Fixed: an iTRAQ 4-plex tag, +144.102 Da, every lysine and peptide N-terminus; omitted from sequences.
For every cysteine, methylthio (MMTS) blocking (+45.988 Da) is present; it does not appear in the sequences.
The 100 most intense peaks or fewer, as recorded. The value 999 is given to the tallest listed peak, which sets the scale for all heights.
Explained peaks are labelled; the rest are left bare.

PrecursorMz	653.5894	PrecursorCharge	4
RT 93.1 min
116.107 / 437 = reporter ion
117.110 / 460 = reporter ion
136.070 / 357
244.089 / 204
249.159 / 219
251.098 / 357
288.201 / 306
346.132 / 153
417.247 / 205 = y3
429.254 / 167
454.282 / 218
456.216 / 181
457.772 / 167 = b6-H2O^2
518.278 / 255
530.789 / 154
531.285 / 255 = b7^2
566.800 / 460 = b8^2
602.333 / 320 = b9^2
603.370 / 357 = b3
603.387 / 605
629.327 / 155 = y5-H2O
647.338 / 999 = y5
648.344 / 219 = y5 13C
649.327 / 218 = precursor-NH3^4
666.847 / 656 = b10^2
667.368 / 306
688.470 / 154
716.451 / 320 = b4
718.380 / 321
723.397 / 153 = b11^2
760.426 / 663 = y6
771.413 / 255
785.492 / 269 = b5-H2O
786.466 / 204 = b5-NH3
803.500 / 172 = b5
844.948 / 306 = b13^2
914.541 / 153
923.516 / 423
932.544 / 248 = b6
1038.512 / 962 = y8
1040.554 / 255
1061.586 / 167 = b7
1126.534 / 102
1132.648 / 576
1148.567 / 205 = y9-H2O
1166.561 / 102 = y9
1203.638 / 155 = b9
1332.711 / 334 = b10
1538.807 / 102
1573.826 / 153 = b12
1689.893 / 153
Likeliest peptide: KADISEEAAEIQDYIETLER, 99%
Molecular formula: C107[13C]6H183N27[15N]2O41 | Precursor error: +0.6 ppm | Matched intensity: 61% | Cleavages seen: 14 of 19 | Neutral mass: 2610.328 Da

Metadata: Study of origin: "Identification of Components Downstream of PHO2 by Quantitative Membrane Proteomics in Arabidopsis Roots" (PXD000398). Taxon: Arabidopsis thaliana. The sample: material: root; fraction: SCX fraction 48. The enzyme used for digestion was trypsin. The instrument used was TripleTOF 5600.